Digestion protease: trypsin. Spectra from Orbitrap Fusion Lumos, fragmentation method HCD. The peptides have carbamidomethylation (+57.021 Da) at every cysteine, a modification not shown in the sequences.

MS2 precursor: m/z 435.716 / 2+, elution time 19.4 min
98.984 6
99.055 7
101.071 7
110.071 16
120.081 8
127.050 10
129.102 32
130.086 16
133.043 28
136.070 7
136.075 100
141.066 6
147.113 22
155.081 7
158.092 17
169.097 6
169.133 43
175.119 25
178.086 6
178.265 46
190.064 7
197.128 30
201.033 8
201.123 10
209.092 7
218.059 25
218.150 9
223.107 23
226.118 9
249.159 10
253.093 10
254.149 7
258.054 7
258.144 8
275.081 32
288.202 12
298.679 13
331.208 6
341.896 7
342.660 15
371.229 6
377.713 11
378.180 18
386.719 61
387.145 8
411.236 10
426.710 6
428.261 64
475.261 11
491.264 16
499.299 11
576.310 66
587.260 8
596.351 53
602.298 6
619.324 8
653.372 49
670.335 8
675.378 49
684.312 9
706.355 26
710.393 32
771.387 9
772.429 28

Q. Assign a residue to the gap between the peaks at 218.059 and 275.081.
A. The gap equals 57.022 and corresponds to glycine (G), which has a residue mass of 57.021.

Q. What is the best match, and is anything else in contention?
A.
1. CGGPAPGVR: near certain, 99%

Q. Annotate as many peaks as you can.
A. 175.119 y1 +R; 331.208 y3 +GV; 428.261 y4 +P; 499.299 y5 +A; 596.351 y6 +P; 298.679 y6++; 653.372 y7 +G; 710.393 y8 +G; 218.059 b2 +CG; 275.081 b3 +G; 158.092 y1-NH3; 411.236 y4-NH3; 133.043 a1; 190.064 a2; 426.710 p-H2O++; 226.118 int(GPA); 254.149 int(PGV)
Likely co-fragmented peptide: YSQICAK (2+, m/z 435.21): 147.113 y1; 218.150 y2; 378.180 y3; 491.264 y4; 619.324 y5; 706.355 y6